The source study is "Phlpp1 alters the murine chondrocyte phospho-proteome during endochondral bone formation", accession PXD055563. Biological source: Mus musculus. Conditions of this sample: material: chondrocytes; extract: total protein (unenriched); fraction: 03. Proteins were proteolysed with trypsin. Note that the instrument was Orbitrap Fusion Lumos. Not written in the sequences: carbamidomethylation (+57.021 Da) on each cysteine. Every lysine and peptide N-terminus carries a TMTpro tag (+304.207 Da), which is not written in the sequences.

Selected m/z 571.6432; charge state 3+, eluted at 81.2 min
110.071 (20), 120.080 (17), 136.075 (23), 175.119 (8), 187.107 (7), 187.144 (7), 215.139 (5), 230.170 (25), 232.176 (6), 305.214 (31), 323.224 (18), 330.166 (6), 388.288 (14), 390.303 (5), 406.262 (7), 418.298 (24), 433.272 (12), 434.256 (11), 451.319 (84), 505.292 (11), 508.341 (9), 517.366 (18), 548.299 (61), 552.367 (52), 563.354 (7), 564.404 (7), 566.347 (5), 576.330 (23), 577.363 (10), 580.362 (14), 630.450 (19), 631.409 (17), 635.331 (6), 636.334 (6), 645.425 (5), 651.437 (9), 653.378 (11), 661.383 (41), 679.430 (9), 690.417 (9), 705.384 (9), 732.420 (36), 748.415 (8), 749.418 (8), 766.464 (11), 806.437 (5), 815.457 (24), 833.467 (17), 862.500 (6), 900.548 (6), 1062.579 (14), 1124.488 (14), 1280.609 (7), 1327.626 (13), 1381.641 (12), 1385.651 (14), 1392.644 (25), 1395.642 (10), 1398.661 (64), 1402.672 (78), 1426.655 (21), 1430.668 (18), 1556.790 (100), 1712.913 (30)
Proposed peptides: unidentified